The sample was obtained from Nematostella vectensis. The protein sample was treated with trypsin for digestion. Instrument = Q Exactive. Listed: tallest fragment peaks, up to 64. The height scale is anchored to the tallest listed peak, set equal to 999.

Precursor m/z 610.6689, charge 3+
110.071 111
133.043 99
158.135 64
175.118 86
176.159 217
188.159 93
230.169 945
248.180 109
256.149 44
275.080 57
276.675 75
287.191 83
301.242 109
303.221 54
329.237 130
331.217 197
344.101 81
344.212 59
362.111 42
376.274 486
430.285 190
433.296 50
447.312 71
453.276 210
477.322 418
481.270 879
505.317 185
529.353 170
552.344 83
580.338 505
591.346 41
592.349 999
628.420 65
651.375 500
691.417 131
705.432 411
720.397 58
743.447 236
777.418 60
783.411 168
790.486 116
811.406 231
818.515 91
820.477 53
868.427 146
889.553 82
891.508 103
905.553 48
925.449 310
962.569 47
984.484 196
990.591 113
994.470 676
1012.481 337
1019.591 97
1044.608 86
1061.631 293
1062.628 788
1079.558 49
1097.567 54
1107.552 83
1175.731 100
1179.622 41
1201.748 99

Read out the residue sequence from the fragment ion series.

Precursor record: m/z 610.6689 | charge 3+ | neutral mass 1828.985 Da.

From the C-terminus, the y series, with water plus one proton (19.018) as its origin:
y1 376.274: +357.256 = K(+229.16)
y2 505.317: +129.043 = E
y3 592.349: +87.032 = S
y4 705.432: +113.083 = L/I
y5 818.515: +113.083 = L/I
y6 905.553: +87.038 = S
y7 962.569: +57.016 = G
y8 1019.591: +57.022 = G
y9 1179.622: +160.031 = C(+57.02)
Subtracting the last y ion from MH+: 650.37 = an unresolved gap

b-ion series, N-terminus onward, starting at 1.007 (a proton):
b1 287.191: +286.184 = G with the terminal +229.16
b2 344.212: +57.021 = G
b3 481.270: +137.058 = H
b4 580.338: +99.068 = V
b5 651.375: +71.037 = A
b6 811.406: +160.031 = C(+57.02)
b7 868.427: +57.021 = G
b8 925.449: +57.022 = G
b9 1012.481: +87.032 = S

Result: (tmt)-GGHVAC(cam)GGSLISEK(tmt), 1828.987 Da (calculated). The ladders do not distinguish L from I.

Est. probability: 99%
Peaks accounted for: y3 = 592.349, whole tag = 230.169, b3 = 481.270, b9-H2O = 994.470, b4 = 580.338, b5 = 651.375, y1 = 376.274, y4 = 705.432, b9 = 1012.481, b8 = 925.449, b6 = 811.406, y6²⁺ = 453.276, a9 = 984.484, y2 = 505.317, a6 = 783.411, b7 = 868.427, H immonium = 110.071, C(cam) immonium = 133.043, y8 = 1019.591, y5 = 818.515, b10-H2O = 1107.552, a4 = 552.344, b1 = 287.191, b2 = 344.212, C(cam)GG internal = 275.080, y6 = 905.553, y7 = 962.569, C(cam)GGS internal = 362.111, y9 = 1179.622